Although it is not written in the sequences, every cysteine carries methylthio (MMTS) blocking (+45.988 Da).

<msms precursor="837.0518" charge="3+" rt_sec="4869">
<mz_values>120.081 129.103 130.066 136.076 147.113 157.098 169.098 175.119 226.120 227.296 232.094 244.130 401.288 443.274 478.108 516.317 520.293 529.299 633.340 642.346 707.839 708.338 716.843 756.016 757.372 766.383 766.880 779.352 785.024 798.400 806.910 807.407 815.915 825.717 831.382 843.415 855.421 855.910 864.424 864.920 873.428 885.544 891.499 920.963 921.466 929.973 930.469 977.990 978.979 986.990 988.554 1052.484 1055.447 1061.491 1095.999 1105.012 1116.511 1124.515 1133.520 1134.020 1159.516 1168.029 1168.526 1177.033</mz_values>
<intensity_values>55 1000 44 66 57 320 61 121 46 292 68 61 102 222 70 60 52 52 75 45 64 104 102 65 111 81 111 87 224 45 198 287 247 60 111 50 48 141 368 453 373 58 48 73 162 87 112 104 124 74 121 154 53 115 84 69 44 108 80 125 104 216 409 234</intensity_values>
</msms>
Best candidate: GVSGSCNIDVVCPEGDGRRDIIR
Chance of being right: 99%
Runners-up: n/a
Modified residues: only the fixed ones
Share of listed intensity explained: 84%
Bonds covered: 16 of 22
From protein: Protease 1 (P15636)
Location: 206-228
Organism: Achromobacter lyticus
Observed mass: 2508.134 Da
Peak identities: {"a2": 129.103, "b2": 157.098, "y1": 175.119, "b3-H2O": 226.120, "SGS internal": 232.094, "b3": 244.130, "y3": 401.288, "y7++": 443.274, "y4": 516.317, "y9-H2O++": 520.293, "y9++": 529.299, "y11-H2O++": 633.340, "y11++": 642.346, "y12-H2O++": 707.839, "y12-NH3++": 708.338, "y12++": 716.843, "y20+++": 756.016, "y13-H2O++": 757.372, "y13++": 766.383, "y13++ M+1": 766.880, "y21+++": 785.024, "y14-H2O++": 806.910, "y14-NH3++": 807.407, "y14++": 815.915, "parent-NH3+++": 831.382, "y15-H2O++": 864.424, "y15-NH3++": 864.920, "y15++": 873.428, "y7": 885.544, "y16-H2O++": 920.963, "y16-NH3++": 921.466, "y16++": 929.973, "y16++ M+1": 930.469, "y17-H2O++": 977.990, "y17++": 986.990, "y18-H2O++": 1052.484, "y18++": 1061.491, "y19-H2O++": 1095.999, "y19++": 1105.012, "y20-H2O++": 1124.515, "y20++": 1133.520, "y20++ M+1": 1134.020, "b22-NH3++": 1159.516, "b22++": 1168.029, "y21-NH3++": 1168.526, "y21++": 1177.033}

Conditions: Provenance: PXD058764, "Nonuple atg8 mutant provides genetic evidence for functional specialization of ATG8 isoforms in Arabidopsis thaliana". Biological source: Arabidopsis thaliana. Sample details: strain: Col-0; material: seedlings, 7-day-old; extract: streptavidin pull-down of biotinylated proteins, on-bead trypsin digest. Protease used: trypsin. The peptide ions were fragmented by HCD; the mass spectrometer was Orbitrap Exploris 480.